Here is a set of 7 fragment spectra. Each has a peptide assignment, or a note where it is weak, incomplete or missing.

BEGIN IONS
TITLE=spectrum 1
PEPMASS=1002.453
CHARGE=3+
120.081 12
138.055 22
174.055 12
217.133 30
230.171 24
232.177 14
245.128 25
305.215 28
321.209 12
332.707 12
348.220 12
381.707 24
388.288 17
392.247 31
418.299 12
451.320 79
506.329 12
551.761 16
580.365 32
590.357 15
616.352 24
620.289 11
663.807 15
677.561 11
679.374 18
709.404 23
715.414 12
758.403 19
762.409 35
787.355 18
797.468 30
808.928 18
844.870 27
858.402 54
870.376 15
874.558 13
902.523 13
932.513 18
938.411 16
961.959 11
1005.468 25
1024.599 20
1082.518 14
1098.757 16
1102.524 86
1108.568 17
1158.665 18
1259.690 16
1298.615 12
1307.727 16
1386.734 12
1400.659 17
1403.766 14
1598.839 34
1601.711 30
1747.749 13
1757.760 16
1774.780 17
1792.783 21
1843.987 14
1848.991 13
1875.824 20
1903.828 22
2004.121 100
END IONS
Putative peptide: [+304.2071]-ERGDAVC[+45.9877]TGSGW[+31.9898]SSQPFC[+45.9877]EEK[+304.2071]
Certainty: 40%
Interpreted peaks: y6 1102.52, y1 451.32, y4 858.40, b4 762.41, y2 580.37, b12 1601.71, whole tag 305.22, b13(2+) 844.87, y5 1005.47, b4(2+) 381.71, y3 709.40, b15 1903.83, a15 1875.82, b6 932.51, y6(2+) 551.76, b14-18 1757.76, b10(2+) 663.81, b2 590.36, imm(F) 120.08, b9(2+) 620.29

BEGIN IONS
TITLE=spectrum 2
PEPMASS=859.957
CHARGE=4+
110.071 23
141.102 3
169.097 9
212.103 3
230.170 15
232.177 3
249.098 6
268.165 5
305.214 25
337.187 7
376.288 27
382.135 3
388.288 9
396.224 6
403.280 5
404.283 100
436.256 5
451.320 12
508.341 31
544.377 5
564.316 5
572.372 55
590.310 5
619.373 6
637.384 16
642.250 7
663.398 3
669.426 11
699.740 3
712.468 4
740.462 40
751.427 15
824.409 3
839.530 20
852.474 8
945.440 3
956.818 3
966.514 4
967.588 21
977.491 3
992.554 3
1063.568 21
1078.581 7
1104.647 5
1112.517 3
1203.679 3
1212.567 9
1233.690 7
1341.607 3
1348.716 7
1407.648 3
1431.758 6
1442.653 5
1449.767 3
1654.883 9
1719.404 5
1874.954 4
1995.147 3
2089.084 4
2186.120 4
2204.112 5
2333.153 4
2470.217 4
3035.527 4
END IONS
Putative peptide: [+304.2071]-VPAPAVQHEDTIK[+304.2071]TEC[+45.9877]PNTNEGK[+304.2071]
Certainty: 90%
Interpreted peaks: b1 404.28, b3 572.37, b5 740.46, y2 508.34, a1 376.29, whole tag 305.21, imm(H) 110.07, b7 967.59, y7 1063.57, b6 839.53, y3 637.38, y4 751.43, y1 451.32, b4 669.43, int. PA 169.10, y8 1212.57, y5 852.47, b9 1233.69, b10 1348.72, int. PAPA 337.19, b11-18 1431.76, int. PAVQ 396.22, y3-18 619.37, int. PAV 268.17, int. PAPAVQ 564.32, int. PAPAV 436.26, b8 1104.65, y10 1442.65, a3 544.38, y14 2204.11, y13 2089.08, y14-18 2186.12, y11 1874.95, y15 2333.15, y6 966.51, a5 712.47, y16 2470.22, int. HED 382.14, b11 1449.77, int. PA-28 141.10, int. PN 212.10, y9 1341.61, b13 1995.15, int. K[+304.2071]TE 663.40

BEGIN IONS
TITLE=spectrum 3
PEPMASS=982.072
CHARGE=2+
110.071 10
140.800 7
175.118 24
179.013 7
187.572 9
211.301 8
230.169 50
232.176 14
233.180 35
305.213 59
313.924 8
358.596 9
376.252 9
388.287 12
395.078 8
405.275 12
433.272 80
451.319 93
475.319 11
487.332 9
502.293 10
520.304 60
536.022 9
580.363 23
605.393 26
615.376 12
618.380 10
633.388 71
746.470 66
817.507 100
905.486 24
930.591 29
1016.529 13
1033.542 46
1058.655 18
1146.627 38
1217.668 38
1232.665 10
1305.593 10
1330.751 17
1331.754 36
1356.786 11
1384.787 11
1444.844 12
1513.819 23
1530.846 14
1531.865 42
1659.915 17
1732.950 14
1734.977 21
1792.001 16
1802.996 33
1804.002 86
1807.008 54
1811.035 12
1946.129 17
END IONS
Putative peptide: (tmtpro)-QSILAIQN(-nh3)EVEK(tmtpro)
Certainty: 70%
Interpreted peaks: b5 817.51, y1 451.32, b1 433.27, b3 633.39, b4 746.47, b2 520.30, whole tag 305.21, y6 1033.54, y8 1217.67, y7 1146.63, b6 930.59, a3 605.39, y5 905.49, y2 580.36, b7 1058.66, y9 1330.75, b3-18 615.38, a1 405.28, b2-18 502.29

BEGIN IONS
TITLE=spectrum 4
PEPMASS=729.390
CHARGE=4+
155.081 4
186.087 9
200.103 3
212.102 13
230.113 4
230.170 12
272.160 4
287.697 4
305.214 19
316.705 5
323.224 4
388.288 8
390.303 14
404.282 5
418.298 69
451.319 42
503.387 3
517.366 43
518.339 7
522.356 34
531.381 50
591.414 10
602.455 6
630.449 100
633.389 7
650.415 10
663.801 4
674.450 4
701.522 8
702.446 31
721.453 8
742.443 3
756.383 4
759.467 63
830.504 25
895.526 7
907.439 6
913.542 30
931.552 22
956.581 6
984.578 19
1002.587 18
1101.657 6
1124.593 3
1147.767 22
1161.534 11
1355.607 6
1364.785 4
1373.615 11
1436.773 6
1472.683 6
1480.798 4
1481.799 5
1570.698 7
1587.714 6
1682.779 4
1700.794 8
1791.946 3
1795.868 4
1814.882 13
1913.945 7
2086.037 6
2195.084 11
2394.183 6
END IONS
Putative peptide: (tmtpro)-LVGQGATAVLLDVPDSEGEAQAK(tmtpro) and a calcium ion in place of two protons (+37.947 Da), position not fixed by the fragments
Certainty: 90%
Interpreted peaks: b1 418.30, b5 759.47, b2 517.37, y1 451.32, y2 522.36, b4 702.45, b7-18 913.54, b6 830.50, b7 931.55, b8-18 984.58, whole tag 305.21, b8 1002.59, a1 390.30, int. GAT-18 212.10, y19-18 2195.08, y10 1373.62, y3 650.42, int. GQ 186.09, y13 1700.79, y4 721.45, y3-17 633.39, y12 1587.71, y14(2+) 907.44, y10-18 1355.61, b9 1101.66, y11 1472.68, y14-18 1795.87, y13-18 1682.78, a4 674.45, int. GAT 230.11, int. TAV 272.16, b5-17 742.44, int. AQ 200.10, b15 1791.95

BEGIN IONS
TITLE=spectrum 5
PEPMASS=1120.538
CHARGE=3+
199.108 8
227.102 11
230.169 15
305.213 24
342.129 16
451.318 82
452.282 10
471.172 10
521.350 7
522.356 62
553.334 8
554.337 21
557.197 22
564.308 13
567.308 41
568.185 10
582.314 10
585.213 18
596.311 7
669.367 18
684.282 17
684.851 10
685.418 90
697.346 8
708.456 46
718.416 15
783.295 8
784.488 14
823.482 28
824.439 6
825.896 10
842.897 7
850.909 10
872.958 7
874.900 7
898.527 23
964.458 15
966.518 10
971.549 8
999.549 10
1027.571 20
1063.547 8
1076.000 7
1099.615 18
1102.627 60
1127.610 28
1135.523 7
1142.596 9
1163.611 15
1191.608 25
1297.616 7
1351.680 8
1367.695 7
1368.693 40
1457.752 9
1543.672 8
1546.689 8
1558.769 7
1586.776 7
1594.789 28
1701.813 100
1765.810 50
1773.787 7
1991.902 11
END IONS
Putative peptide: (tmtpro)-QREPTM(ox)QW(ox)QEDPEPEDENVYAK(tmtpro)
Certainty: 75%
Runners-up: (tmtpro)-QREP(ox)TMQW(ox)QEDPEPEDENVYAK(tmtpro), probability 10%
The fragments leave the site open.
Interpreted peaks for the first candidate: b11-64 1701.81, y3 685.42, y1 451.32, y2 522.36, b11 1765.81, y9 1368.69, b7-64 1127.61, y11 1594.79, b7 1191.61, whole tag 305.21, y5 898.53, y6 1027.57, int. PEDEN 585.21, int. PEDENV 684.28, int. EDP 342.13, a7 1163.61, b3 718.42, y4 784.49, b13 1991.90, int. EP 227.10, b10(2+) 825.90, y9(2+) 684.85, int. EDPE 471.17, b6-64 999.55, b9-64 1457.75, y7 1142.60, b6 1063.55, b8(2+) 697.35, int. PT 199.11, b11-17(2+) 874.90, b10-64 1586.78, b7(2+) 596.31, y15-18(2+) 1076.00

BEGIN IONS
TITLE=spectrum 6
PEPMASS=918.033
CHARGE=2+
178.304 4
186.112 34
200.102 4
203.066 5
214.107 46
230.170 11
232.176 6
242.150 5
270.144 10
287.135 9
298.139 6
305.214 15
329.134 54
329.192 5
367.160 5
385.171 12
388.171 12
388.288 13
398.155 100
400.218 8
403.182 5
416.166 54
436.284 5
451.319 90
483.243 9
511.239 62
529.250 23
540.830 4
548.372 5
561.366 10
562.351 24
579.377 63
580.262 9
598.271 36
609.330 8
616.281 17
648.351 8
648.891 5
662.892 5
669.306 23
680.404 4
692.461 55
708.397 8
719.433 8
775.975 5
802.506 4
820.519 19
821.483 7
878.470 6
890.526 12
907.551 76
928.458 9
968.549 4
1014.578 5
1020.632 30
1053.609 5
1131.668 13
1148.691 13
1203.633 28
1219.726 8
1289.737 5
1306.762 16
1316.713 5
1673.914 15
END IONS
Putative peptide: (tmtpro)-NW(kyn)VLFSLSEK(tmtpro)
Certainty: 40%
Interpreted peaks: y1 451.32, y2-18 562.35, whole tag 305.21, b3 708.40, b2 609.33, b4 821.48, y6 1014.58, a3 680.40, b5 968.55

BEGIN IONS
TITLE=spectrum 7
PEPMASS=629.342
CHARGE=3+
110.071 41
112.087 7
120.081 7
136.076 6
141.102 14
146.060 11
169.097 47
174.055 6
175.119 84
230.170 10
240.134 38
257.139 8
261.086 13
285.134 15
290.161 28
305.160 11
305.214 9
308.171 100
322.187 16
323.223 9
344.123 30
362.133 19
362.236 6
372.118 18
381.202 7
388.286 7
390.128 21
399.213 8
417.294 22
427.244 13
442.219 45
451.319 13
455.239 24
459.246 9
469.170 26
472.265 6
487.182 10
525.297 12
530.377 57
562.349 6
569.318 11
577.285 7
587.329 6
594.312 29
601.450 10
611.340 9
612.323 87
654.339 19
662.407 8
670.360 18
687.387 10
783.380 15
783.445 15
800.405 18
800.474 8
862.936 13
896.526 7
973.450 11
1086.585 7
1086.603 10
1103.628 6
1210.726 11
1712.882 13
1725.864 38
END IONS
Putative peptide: (tmtpro)-GYEEW(kyn)LLNEIRR
Certainty: 90%
Interpreted peaks: y1 175.12, b3 654.34, y5-17 670.36, y6-17 783.45, b4 783.38, b2 525.30, b5 973.45, y5 687.39, y8-17 1086.60, whole tag 305.21, y6 800.47, y7-17 896.53, imm(R-17) 112.09, b1 362.24, y8 1103.63, imm(Y) 136.08

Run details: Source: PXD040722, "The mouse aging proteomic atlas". The sample was sourced from Mus musculus. Tissue pulverised in liquid nitrogen; whole-tissue lysate in Laemmli buffer or low-soluble fraction after SDS/water washes; S-Trap trypsin digestion, TMT16plex labelling, high-pH RP fractionation; nano-LC C18 on Orbitrap Fusion Lumos, positive DDA. Digestion of the proteins employed trypsin. The data come from Orbitrap Fusion Lumos.